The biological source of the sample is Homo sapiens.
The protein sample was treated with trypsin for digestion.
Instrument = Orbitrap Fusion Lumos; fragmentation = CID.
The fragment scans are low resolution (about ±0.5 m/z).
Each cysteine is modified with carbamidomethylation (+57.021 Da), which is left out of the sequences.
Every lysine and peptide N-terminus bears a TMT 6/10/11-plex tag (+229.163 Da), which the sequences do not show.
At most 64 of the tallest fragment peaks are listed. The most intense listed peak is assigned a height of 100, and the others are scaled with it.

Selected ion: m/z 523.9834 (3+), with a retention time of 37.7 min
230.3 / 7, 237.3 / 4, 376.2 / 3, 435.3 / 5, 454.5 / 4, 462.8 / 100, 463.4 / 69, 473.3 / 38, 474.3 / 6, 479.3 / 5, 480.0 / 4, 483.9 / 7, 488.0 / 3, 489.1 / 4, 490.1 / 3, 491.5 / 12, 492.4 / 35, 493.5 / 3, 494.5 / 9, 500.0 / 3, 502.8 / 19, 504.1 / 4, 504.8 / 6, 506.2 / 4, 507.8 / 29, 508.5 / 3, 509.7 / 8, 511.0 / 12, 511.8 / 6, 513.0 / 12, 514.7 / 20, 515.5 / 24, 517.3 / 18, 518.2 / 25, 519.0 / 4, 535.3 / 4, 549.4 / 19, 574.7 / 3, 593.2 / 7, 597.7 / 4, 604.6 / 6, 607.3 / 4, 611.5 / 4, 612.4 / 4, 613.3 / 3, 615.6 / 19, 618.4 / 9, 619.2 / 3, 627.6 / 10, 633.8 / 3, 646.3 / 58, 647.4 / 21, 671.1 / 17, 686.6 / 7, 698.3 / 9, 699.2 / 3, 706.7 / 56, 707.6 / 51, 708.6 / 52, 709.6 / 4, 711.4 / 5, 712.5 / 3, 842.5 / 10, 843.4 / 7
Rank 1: SAEEPVVRPK (0.99)
Elemental formula: C64[13C]8H122N16[15N]2O20 | Calculated mass: 1568.9292 Da | Error: -0.5 ppm | Explained intensity: 35% | Cleavages seen: 6 of 9 | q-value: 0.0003 | Protein: E3 ubiquitin-protein ligase Praja-1 (PJA1, Q8NG27) | Protein positions: 250-259 | Organism: Homo sapiens
Marked peaks: [(462.8, "y6^2"), (646.3, "b4"), (473.3, "y2"), (518.2, "parent-18^3"), (647.4, "b4 iso1"), (549.4, "b8^2"), (517.3, "b3"), (842.5, "b6"), (627.6, "y9^2"), (618.4, "a4 or y9-18^2"), (843.4, "b6 iso1"), (474.3, "y2 iso1"), (376.2, "y1")]